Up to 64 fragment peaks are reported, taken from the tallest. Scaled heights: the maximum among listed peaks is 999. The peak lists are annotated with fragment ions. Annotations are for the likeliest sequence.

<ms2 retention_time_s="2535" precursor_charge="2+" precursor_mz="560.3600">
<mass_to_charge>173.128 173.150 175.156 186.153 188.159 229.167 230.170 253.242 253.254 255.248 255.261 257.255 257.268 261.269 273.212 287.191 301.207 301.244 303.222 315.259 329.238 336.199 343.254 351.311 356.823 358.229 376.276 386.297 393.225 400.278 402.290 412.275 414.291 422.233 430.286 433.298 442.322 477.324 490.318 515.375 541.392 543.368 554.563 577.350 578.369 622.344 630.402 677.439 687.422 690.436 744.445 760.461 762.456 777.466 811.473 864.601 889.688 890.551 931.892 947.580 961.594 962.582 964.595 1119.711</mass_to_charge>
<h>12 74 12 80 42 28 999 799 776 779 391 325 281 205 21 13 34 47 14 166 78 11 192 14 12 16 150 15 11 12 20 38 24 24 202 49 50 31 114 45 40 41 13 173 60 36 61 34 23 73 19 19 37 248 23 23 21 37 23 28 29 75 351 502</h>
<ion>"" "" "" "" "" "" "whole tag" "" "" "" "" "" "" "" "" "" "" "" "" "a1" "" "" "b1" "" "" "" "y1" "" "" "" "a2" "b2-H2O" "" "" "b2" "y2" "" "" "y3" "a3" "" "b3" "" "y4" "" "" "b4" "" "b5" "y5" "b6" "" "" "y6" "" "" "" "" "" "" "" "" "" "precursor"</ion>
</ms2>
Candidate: (+229.16)-ISLSGGK(+229.16)
Confidence in the match: very high, 99%
PTMs: a TMT 6/10/11-plex tag on the N-terminus and a TMT 6/10/11-plex tag on K7
Chemical formula: C44[13C]8H92N10[15N]2O14
Monoisotopic mass: 1118.7065 Da
Mass error: -0.9 ppm
Share of listed intensity explained: 38%
Cleavages seen: 6 of 6
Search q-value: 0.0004
Neutral mass: 1118.705 Da
Stretches of unproven order: none

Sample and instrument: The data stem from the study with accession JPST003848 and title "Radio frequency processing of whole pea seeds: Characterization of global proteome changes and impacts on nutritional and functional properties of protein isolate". Biological source: Lathyrus oleraceus subsp. oleraceus. The sample: material: seed protein isolate. Protease for the digest: trypsin. Recorded on Q Exactive.